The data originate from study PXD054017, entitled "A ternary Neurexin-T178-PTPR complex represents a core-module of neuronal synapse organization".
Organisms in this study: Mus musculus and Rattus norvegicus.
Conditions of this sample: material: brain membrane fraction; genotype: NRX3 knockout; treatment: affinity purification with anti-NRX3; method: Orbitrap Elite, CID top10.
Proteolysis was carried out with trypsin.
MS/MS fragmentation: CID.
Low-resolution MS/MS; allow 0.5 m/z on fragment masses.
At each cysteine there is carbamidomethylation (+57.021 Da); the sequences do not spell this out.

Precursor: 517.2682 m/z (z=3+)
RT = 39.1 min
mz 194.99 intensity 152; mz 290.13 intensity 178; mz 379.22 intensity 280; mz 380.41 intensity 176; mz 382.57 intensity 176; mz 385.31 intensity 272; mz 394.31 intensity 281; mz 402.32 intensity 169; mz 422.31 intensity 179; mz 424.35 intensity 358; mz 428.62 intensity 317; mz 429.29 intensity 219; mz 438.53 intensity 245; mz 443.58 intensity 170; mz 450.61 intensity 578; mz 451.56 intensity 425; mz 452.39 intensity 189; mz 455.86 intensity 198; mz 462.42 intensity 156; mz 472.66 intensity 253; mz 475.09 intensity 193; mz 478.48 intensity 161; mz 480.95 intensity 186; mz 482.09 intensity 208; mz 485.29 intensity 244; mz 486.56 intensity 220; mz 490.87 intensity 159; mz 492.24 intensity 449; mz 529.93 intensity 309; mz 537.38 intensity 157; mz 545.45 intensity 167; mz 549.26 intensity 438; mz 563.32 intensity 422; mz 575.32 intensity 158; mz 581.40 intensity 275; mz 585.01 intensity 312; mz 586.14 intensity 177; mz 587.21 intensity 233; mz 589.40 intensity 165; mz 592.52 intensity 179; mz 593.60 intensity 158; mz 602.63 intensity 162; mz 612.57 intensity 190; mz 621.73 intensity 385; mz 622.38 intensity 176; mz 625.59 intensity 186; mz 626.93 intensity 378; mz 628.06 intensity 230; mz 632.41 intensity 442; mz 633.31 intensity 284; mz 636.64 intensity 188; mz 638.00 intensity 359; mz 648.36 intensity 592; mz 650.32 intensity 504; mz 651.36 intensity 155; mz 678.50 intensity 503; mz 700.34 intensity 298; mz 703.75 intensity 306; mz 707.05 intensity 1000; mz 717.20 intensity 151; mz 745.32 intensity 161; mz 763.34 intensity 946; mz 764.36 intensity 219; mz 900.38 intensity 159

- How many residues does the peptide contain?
  14 residues long.

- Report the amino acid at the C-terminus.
  Arginine, symbol R.

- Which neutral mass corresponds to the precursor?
  With 1.00728 as the proton mass, (m/z − 1.00728) × 3 = 1548.783 Da.

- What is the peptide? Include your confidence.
  1. HGLAIASHS[+27.9949]VCLTR (90%)

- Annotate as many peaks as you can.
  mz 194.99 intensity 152 b2; mz 290.13 intensity 178 b3-H2O; mz 379.22 intensity 280 b4; mz 380.41 intensity 176 n/a; mz 382.57 intensity 176 n/a; mz 385.31 intensity 272 n/a; mz 394.31 intensity 281 b8++; mz 402.32 intensity 169 n/a; mz 422.31 intensity 179 n/a; mz 424.35 intensity 358 n/a; mz 428.62 intensity 317 n/a; mz 429.29 intensity 219 n/a; mz 438.53 intensity 245 n/a; mz 443.58 intensity 170 n/a; mz 450.61 intensity 578 y7++; mz 451.56 intensity 425 n/a; mz 452.39 intensity 189 n/a; mz 455.86 intensity 198 n/a; mz 462.42 intensity 156 n/a; mz 472.66 intensity 253 n/a; mz 475.09 intensity 193 n/a; mz 478.48 intensity 161 n/a; mz 480.95 intensity 186 n/a; mz 482.09 intensity 208 n/a; mz 485.29 intensity 244 n/a; mz 486.56 intensity 220 n/a; mz 490.87 intensity 159 n/a; mz 492.24 intensity 449 b5; mz 529.93 intensity 309 y9++; mz 537.38 intensity 157 n/a; mz 545.45 intensity 167 n/a; mz 549.26 intensity 438 y4; mz 563.32 intensity 422 b6; mz 575.32 intensity 158 n/a; mz 581.40 intensity 275 b11++; mz 585.01 intensity 312 n/a; mz 586.14 intensity 177 n/a; mz 587.21 intensity 233 n/a; mz 589.40 intensity 165 n/a; mz 592.52 intensity 179 n/a; mz 593.60 intensity 158 n/a; mz 602.63 intensity 162 n/a; mz 612.57 intensity 190 n/a; mz 621.73 intensity 385 y11++; mz 622.38 intensity 176 n/a; mz 625.59 intensity 186 n/a; mz 626.93 intensity 378 n/a; mz 628.06 intensity 230 n/a; mz 632.41 intensity 442 n/a; mz 633.31 intensity 284 n/a; mz 636.64 intensity 188 n/a; mz 638.00 intensity 359 b12++; mz 648.36 intensity 592 y5; mz 650.32 intensity 504 b7; mz 651.36 intensity 155 b7 iso1; mz 678.50 intensity 503 y12++; mz 700.34 intensity 298 n/a; mz 703.75 intensity 306 n/a; mz 707.05 intensity 1000 y13++; mz 717.20 intensity 151 n/a; mz 745.32 intensity 161 y6-H2O; mz 763.34 intensity 946 y6; mz 764.36 intensity 219 y6 iso1; mz 900.38 intensity 159 y7

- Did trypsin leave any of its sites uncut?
  It has none.

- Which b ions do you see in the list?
  b2, b4, b5, b6, b7, b8, b11 and b12.

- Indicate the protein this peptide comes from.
  Metal transporter CNNM1 (Cnnm1, Q0GA42, Mus musculus), residues 350 to 363 (other genes whose proteins hold it: 1).